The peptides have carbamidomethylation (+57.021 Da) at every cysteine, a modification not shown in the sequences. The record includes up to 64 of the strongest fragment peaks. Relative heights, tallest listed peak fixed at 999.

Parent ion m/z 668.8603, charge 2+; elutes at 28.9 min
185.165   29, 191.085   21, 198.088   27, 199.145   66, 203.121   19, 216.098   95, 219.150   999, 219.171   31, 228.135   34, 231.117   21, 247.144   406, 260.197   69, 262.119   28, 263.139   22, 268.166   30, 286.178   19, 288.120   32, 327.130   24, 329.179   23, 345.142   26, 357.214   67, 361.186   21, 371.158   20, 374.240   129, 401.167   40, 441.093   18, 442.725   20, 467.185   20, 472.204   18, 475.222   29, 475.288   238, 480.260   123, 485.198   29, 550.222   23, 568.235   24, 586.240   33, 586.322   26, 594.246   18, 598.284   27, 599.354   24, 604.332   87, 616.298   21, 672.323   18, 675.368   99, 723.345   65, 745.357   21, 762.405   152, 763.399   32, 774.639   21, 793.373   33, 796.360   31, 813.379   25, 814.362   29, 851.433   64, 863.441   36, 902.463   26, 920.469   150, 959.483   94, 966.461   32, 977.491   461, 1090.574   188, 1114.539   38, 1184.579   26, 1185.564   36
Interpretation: FVIGGTSAETNLK
Reliability: very high
Lower-ranked matches: none
Chemical formula: C59H97N15O20 | Calculated monoisotopic mass: 1335.7034 Da | Precursor mass error: +2.0 ppm | Intensity explained: 73% | Precursor neutral mass: 1335.706 Da | Peptide ends: one end was not made by the enzyme | Order not shown by the fragments: F1-V2, L12-K13
Peak labels:
* 198.088 = int TN-H2O
* 216.098 = int TN
* 219.150 = a2
* 228.135 = int NL
* 247.144 = b2
* 260.197 = y2
* 288.120 = int SAE
* 327.130 = int ETN-H2O
* 329.179 = y6-H2O++
* 345.142 = int ETN
* 357.214 = y3-NH3
* 374.240 = y3
* 475.288 = y4
* 586.322 = y5-H2O
* 604.332 = y5
* 675.368 = y6
* 762.405 = y7
* 863.441 = y8
* 902.463 = y9-H2O
* 920.469 = y9
* 959.483 = y10-H2O
* 977.491 = y10
* 1090.574 = y11

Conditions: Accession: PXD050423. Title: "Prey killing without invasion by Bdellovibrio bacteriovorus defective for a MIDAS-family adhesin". The sample: organism: Escherichia coli prey with Bdellovibrio bacteriovorus predator; strain: B. bacteriovorus HD100 Δbd0875 on E. coli S17-1; material: empty bdelloplasts enriched by Percoll gradient; genotype: predator deletion of bd0875 (MIDAS adhesin). Digestion was done with trypsin. Data were collected with HCD fragmentation on Q Exactive.